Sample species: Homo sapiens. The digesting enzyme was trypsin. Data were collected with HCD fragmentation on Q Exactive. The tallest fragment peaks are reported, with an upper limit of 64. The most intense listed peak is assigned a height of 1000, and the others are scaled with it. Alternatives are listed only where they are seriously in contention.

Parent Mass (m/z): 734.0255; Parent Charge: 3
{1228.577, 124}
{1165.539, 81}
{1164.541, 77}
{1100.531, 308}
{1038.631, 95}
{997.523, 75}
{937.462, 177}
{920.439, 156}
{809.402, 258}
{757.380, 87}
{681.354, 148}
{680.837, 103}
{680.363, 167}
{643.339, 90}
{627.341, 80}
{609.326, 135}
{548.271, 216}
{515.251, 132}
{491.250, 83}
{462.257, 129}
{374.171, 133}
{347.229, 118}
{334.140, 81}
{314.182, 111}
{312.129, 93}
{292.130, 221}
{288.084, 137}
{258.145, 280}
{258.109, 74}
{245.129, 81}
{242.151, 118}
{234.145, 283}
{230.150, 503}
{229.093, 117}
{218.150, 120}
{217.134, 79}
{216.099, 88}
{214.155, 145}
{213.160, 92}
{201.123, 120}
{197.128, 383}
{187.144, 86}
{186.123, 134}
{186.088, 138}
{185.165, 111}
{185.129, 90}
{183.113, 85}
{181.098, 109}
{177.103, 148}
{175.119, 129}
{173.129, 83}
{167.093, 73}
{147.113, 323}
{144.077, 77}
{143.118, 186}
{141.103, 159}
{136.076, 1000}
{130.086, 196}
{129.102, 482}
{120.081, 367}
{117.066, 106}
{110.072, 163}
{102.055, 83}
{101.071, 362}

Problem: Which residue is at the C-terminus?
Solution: Lysine (K).

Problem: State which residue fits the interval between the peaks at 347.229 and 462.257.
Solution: gap=115.028; residue=aspartate (D); residue mass=115.027

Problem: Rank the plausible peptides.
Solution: (cam)-KQTIDNSQGAYQEAFDISK
Conf.: 90%

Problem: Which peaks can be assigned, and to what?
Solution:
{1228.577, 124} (y11)
{1165.539, 81} (unknown)
{1164.541, 77} (unknown)
{1100.531, 308} (b10)
{1038.631, 95} (unknown)
{997.523, 75} (unknown)
{937.462, 177} (y8)
{920.439, 156} (y8-NH3)
{809.402, 258} (y7)
{757.380, 87} (b6)
{681.354, 148} (unknown)
{680.837, 103} (unknown)
{680.363, 167} (y6)
{643.339, 90} (b5)
{627.341, 80} (unknown)
{609.326, 135} (y5)
{548.271, 216} (unknown)
{515.251, 132} (b9^2)
{491.250, 83} (unknown)
{462.257, 129} (y4)
{374.171, 133} (unknown)
{347.229, 118} (y3)
{334.140, 81} (int(AFD))
{314.182, 111} (b2)
{312.129, 93} (unknown)
{292.130, 221} (int(GAY))
{288.084, 137} (unknown)
{258.145, 280} (unknown)
{258.109, 74} (unknown)
{245.129, 81} (unknown)
{242.151, 118} (unknown)
{234.145, 283} (y2)
{230.150, 503} (unknown)
{229.093, 117} (unknown)
{218.150, 120} (unknown)
{217.134, 79} (unknown)
{216.099, 88} (unknown)
{214.155, 145} (unknown)
{213.160, 92} (unknown)
{201.123, 120} (unknown)
{197.128, 383} (unknown)
{187.144, 86} (unknown)
{186.123, 134} (b1)
{186.088, 138} (unknown)
{185.165, 111} (unknown)
{185.129, 90} (unknown)
{183.113, 85} (unknown)
{181.098, 109} (unknown)
{177.103, 148} (unknown)
{175.119, 129} (unknown)
{173.129, 83} (unknown)
{167.093, 73} (unknown)
{147.113, 323} (y1)
{144.077, 77} (unknown)
{143.118, 186} (unknown)
{141.103, 159} (unknown)
{136.076, 1000} (immonium Y)
{130.086, 196} (y1-NH3)
{129.102, 482} (y1-H2O)
{120.081, 367} (immonium F)
{117.066, 106} (unknown)
{110.072, 163} (unknown)
{102.055, 83} (immonium E)
{101.071, 362} (immonium Q)

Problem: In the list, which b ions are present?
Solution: b1, b2, b5, b6, b9 and b10.

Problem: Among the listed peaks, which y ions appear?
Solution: y1, y2, y3, y4, y5, y6, y7, y8 and y11.

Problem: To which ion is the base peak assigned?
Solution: The identity of the m/z 136.076 peak is immonium Y: the immonium ion of tyrosine.

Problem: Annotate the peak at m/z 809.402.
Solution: m/z 809.402, ion y7, the last 7 residues (EAFDISK), charge 1+.